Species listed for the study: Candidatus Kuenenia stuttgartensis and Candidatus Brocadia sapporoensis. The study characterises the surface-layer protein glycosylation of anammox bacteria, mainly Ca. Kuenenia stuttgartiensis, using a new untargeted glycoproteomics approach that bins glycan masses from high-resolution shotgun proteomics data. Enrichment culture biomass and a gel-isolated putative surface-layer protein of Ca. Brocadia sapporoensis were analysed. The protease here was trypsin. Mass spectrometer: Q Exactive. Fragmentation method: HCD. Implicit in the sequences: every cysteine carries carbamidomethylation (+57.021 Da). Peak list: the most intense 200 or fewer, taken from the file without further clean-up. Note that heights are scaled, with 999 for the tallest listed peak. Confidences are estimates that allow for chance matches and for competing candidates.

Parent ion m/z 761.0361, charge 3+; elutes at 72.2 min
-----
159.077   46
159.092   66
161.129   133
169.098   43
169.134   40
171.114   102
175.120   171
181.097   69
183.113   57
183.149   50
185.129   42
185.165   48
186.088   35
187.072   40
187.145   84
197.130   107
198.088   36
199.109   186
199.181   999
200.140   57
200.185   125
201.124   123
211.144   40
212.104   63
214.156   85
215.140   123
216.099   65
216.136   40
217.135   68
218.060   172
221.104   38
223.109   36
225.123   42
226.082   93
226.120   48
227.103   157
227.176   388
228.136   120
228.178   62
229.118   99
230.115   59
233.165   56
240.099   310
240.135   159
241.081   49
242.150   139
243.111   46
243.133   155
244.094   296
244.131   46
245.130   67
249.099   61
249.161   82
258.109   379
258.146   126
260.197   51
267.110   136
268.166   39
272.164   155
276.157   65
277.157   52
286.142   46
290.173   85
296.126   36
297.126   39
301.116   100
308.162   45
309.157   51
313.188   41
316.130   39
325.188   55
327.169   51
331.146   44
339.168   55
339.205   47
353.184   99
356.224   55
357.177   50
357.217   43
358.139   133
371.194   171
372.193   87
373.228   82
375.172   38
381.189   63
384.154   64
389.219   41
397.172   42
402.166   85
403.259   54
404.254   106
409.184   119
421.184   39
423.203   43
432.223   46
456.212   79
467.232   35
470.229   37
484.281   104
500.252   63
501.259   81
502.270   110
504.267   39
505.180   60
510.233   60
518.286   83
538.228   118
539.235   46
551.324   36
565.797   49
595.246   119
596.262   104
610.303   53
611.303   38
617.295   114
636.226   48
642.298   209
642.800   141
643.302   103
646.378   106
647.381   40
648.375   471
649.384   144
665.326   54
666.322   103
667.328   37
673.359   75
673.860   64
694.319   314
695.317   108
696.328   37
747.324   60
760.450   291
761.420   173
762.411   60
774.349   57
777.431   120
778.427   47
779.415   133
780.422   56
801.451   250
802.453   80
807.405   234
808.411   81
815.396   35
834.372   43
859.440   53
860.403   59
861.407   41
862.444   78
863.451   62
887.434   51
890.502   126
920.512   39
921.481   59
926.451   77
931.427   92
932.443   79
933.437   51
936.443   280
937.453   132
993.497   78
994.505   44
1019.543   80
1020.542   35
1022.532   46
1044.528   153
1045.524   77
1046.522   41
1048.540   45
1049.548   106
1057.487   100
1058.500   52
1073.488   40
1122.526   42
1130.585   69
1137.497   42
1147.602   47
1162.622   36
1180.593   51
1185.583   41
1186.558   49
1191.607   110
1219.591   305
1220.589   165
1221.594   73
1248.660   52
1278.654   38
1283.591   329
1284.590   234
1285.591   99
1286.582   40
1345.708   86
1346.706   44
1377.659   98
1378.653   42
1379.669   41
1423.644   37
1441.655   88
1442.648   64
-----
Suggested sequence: IIEQINEGTPEMM[Oxidation]MPFKEK (good, 90%)
Calculated mass: 2280.0840 Da
Backbone bonds with an ion: 12 of 18
Ions assigned: y2 at 276.157; y3 at 404.254; y4 at 551.324; y5 at 648.375; y6 at 779.415; y7 at 926.451; y8 at 1057.487; y10 at 1283.591; y10++ at 642.298; y12 at 1441.655; b2 at 227.176; b3 at 356.224; b4 at 484.281; y2-H2O at 258.146; y8-CH4SO at 993.497; y10-CH4SO at 1219.591; y10-CH4SO++ at 610.303; y12-CH4SO at 1377.659; y12-H2O at 1423.644; a2 at 199.181; NEG internal at 301.116; INE-H2O internal at 339.168; IEQ-H2O internal at 353.184; INE internal at 357.177; IEQ internal at 371.194; PFK internal at 373.228; NEGT internal at 402.166; PFKE internal at 502.270; MPFK internal at 504.267; PEMM[Oxidation] internal at 505.180; PEMM[Oxidation]M internal at 636.226; a2 isotope at 200.185; b2 isotope at 228.178; y10++ isotope at 642.800; y10++ 2nd isotope at 643.302; y5 isotope at 649.384; y6 isotope at 780.422; y8-CH4SO isotope at 994.505; y10-CH4SO isotope at 1220.589; y10-CH4SO 2nd isotope at 1221.594; y10 isotope at 1284.590; y10 2nd isotope at 1285.591; y12-CH4SO isotope at 1378.653; y12 isotope at 1442.648